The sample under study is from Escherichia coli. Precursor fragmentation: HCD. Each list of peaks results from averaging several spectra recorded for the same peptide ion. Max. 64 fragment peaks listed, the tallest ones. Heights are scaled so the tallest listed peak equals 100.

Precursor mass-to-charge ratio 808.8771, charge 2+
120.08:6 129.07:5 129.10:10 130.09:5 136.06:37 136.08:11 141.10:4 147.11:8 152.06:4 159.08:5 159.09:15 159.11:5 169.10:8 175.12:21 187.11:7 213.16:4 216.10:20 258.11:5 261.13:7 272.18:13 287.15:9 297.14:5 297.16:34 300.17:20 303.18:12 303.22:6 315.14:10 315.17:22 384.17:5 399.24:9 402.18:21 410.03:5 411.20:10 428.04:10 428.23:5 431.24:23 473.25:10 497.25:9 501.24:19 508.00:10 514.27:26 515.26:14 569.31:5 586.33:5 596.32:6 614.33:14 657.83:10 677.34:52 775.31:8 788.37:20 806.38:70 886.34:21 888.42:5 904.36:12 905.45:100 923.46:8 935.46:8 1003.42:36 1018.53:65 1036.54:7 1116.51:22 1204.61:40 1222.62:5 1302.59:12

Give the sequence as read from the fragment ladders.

The precursor ion at m/z 808.8771 carries charge 2+, so its neutral mass is 1615.740 Da.

From a start of water plus a proton (19.018), the y ions read from the C-terminal end:
y1 175.12: +156.10 = R
y2 303.18: +128.06 = Q
y3 431.24: +128.06 = Q
y 775.31: +344.07 = residues left unassigned
y 904.36: +129.05 = E
y 1003.42: +99.06 = V
y 1116.51: +113.09 = L/I
y 1302.59: +186.08 = W
What remains between the final y ion and the whole peptide (MH+)? 314.16 = a mass that would fit K + W, or Q + W

b ions, from the N-terminus, starting at a proton (1.007):
b2 187.11: +186.10 = a mass that would fit S + V
b3 315.17: +128.06 = Q
b4 501.24: +186.07 = W
b5 614.33: +113.09 = L/I

So far the sequence reads [186.10 Da]QWLVE[344.07 Da]QQR, with masses in place of the unread parts. Mass does not tell L from I, so L stands for either.

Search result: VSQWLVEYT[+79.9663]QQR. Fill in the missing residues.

186.10 = VS (calculated 186.100)
344.07 = YT[+79.9663] (calculated 344.077)
Peptide mass: 1615.740 Da (calculated).

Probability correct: 99%
Explained peaks: 905.45 [y7-H3PO4]; 806.38 [y6-H3PO4]; 1018.53 [y8-H3PO4]; 677.34 [y5-H3PO4]; 1204.61 [y9-H3PO4]; 1003.42 [y7]; 297.16 [b3-H2O]; 514.27 [y4-H3PO4]; 431.24 [y3]; 315.17 [b3]; 1116.51 [y8]; 402.18 [int(SQW)]; 886.34 [y6-H2O]; 175.12 [y1]; 216.10 [int(SQ)]; 300.17 [int(WL)]; 501.24 [b4]; 159.09 [imm(W)]; 515.26 [int(SQWL)]; 614.33 [b5]; 272.18 [int(WL-CO)]; 904.36 [y6]; 1302.59 [y9]; 303.18 [y2]; 136.08 [imm(Y)]; 473.25 [a4]; 315.14 [int(QW)]; 287.15 [int(QW-CO)]; 399.24 [int(WLV)]; 169.10 [b2-H2O]; 775.31 [y5]; 187.11 [b2]; 596.32 [b5-H2O]; 428.23 [int(QWL)]; 586.33 [a5]; 159.11 [a2]; 384.17 [int(SQW-H2O)]; 213.16 [int(LV)]